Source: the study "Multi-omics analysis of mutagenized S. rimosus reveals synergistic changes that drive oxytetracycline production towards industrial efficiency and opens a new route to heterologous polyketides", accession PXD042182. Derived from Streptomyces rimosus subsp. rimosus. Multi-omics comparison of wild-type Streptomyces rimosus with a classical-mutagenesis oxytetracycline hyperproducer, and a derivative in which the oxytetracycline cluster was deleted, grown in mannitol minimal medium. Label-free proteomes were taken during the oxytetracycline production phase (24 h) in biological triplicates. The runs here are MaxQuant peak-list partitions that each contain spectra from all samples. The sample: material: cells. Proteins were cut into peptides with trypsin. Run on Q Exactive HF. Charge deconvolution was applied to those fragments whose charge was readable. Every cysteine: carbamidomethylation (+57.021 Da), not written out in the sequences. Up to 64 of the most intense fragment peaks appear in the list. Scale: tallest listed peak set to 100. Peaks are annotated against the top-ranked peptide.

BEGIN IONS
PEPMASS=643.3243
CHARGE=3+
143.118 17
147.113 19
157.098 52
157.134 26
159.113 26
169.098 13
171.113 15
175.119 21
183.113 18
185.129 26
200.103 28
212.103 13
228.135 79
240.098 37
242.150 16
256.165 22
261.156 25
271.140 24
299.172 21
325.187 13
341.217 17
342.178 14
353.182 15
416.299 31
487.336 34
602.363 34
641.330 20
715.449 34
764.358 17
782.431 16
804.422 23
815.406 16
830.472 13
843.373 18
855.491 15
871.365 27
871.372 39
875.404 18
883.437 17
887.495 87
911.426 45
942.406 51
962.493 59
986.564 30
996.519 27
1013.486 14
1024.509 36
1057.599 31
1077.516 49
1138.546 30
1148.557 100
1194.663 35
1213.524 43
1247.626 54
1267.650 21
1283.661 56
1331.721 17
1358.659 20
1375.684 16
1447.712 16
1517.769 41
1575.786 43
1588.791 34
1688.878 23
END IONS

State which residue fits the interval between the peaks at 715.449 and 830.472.
The match is aspartate (D): gap 115.023, residue mass 115.027.

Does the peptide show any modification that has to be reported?
Yes; cyclisation to pyroglutamate on the N-terminus.

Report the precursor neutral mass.
Subtract 1.00728 from the m/z and multiply the result by 3: 1926.951 Da.

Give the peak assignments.
y8 = 887.495, int(AVG) = 228.135, b8 = 942.406, y14 = 1575.786, b11 = 1213.524, b7 = 871.372, b2 = 240.098, y11 = 1194.663, y4 = 487.336, y5 = 602.363, y6 = 715.449, y10 = 1057.599, y3 = 416.299, y9 = 986.564, y15 = 1688.878, y1 = 147.113, a7 = 843.373, y12 = 1331.721, b3 = 353.182, a2 = 212.103, y7 = 830.472, a3 = 325.187

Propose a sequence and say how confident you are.
  (-17.03)-QQIDEHHAVGDLDALRK (firm)